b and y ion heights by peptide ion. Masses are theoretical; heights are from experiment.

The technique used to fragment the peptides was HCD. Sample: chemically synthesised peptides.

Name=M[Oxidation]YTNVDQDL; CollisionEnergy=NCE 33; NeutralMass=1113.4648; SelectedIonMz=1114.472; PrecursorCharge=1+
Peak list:
132.102 <4.0> y1
311.106 <100.0> b2
375.187 <9.0> y3
412.154 <36.0> b3
490.214 <5.0> y4
526.197 <36.0> b4
625.265 <51.0> b5
740.292 <8.0> b6

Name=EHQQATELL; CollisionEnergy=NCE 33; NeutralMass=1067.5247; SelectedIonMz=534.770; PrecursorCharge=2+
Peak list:
132.102 <56.0> y1
245.186 <45.0> y2
262.117 <2.0> b4 2+
267.109 <19.0> b2
297.635 <2.0> b5 2+
348.159 <5.0> b6 2+
395.167 <39.0> b3
412.680 <4.0> b7 2+
469.222 <2.0> b8 2+
523.226 <32.0> b4
594.263 <40.0> b5
695.311 <26.0> b6
824.353 <100.0> b7
937.437 <22.0> b8

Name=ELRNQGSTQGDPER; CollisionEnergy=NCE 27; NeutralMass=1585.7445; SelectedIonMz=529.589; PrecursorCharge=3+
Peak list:
175.119 <6.0> y1
201.111 <7.0> y3 2+
243.134 <2.0> b2
258.624 <1.0> y4 2+
304.162 <2.0> y2
321.172 <2.0> b5 2+
349.683 <6.0> b6 2+
351.164 <8.0> y6 2+
399.235 <2.0> b3
401.214 <84.0> y3
401.688 <14.0> y7 2+
443.723 <4.0> b8 2+
507.752 <4.0> b9 2+
513.278 <4.0> b4
516.241 <12.0> y4
536.263 <3.0> b10 2+
573.263 <100.0> y5
593.776 <2.0> b11 2+
641.337 <8.0> b5
672.816 <8.0> y12 2+
698.358 <22.0> b6
701.321 <44.0> y6
785.390 <24.0> b7
802.369 <21.0> y7
886.438 <12.0> b8
889.401 <5.0> y8
946.422 <2.0> y9